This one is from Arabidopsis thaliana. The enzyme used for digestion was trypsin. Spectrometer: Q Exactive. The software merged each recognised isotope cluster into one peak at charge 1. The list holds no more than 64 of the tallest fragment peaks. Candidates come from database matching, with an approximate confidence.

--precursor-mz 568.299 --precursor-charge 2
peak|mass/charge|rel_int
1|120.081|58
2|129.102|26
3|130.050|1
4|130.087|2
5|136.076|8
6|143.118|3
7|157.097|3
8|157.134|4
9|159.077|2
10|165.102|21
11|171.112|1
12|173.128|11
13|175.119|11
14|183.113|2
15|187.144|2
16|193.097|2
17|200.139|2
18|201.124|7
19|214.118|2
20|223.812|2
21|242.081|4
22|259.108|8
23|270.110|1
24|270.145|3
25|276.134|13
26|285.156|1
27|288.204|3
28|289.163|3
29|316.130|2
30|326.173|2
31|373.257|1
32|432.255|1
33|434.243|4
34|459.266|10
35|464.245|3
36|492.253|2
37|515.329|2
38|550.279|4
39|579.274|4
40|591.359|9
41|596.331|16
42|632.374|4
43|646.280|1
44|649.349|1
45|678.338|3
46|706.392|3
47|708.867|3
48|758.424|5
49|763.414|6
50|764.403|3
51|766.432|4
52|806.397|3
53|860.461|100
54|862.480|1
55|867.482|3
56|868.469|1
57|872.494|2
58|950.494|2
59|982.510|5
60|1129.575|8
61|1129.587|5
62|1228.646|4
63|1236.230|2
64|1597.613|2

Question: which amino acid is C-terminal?
Arginine [R].

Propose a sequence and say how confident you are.
1) FQPGDAFVVR: 0.99

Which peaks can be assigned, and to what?
ion	m/z
F immonium	120.08
y(1)	175.12
b(2)-NH3	259.11
PGD internal	270.11
b(2)	276.13
y(3)	373.26
y(5)	591.36
y(6)	706.39
y(7)	763.41
y(8)	860.46